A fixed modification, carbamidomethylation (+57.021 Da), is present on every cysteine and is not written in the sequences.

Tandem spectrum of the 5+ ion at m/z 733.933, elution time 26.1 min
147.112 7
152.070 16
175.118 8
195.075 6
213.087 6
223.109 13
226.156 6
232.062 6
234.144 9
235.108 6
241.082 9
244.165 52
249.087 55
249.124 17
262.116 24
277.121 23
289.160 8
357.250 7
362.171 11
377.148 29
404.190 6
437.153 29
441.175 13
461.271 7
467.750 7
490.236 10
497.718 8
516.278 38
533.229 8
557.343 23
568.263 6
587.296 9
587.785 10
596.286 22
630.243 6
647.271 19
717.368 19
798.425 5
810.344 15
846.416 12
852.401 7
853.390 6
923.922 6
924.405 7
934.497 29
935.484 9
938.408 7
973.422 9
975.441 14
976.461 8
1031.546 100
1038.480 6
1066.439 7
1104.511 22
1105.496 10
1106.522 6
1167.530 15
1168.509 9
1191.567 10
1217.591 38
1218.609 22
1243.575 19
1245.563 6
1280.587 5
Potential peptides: {"QESSESHNIVITEHEVAQDDHLTQQYNEDRN": "90%"}
PTMs: none; Elemental formula: C150H229N47O61; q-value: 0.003; Source protein: Semenogelin-2 (SEMG2, Q02383); Protein's organism: Homo sapiens; Precursor neutral mass: 3664.629 Da; Residues the ladder does not order: Q1-V10, I11-E15, V16-H21, L22-T23, R30-N31
Peaks accounted for: b2-NH3 = 241.082; y2 = 289.160; y3 = 404.190; b8-H2O++ = 441.175; b9-H2O++ = 497.718; y4 = 533.229; b6-H2O = 630.243; y5 = 647.271; y6 = 810.344; y21+++ = 852.401; y7 = 938.408; y16++ = 973.422; y8 = 1066.439; y10 = 1280.587

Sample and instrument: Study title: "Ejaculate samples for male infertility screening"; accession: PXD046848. Source organism: Homo sapiens. Recorded for this sample: material: seminal plasma; clinical group: healthy normozoospermic fertile. Peptides were generated by digestion with trypsin. Acquisition was done on Q Exactive HF.